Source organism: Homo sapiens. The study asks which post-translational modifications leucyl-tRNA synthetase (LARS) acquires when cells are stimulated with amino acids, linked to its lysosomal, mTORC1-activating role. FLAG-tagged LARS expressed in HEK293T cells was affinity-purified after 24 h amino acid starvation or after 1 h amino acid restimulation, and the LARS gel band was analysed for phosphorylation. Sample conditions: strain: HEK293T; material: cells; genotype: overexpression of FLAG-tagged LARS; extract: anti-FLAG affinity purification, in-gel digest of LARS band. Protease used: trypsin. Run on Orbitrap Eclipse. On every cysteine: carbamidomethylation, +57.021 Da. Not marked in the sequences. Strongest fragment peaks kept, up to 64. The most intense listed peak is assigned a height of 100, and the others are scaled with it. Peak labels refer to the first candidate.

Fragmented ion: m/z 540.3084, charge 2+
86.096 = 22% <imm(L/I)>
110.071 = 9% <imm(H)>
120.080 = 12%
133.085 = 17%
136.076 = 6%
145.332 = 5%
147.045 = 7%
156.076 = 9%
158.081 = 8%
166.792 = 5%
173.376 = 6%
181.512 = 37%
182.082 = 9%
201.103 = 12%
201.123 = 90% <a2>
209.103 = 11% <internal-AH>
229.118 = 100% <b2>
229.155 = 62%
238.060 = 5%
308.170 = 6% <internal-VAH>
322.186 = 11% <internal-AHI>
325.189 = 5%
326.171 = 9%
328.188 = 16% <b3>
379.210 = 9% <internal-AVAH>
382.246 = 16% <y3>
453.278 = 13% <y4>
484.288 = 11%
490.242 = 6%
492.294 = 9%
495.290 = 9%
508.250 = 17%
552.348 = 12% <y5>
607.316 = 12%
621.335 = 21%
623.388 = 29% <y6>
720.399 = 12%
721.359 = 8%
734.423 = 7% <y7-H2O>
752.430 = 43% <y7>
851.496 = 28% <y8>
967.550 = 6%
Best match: DLVEAVAHIL
Estimated probability: 99%
Mods: none
Error: -0.0 ppm
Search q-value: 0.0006
Protein: Fatty acid synthase (FASN, P49327)
Location: 2126-2135
Taxon: Homo sapiens
Neutral mass: 1078.602 Da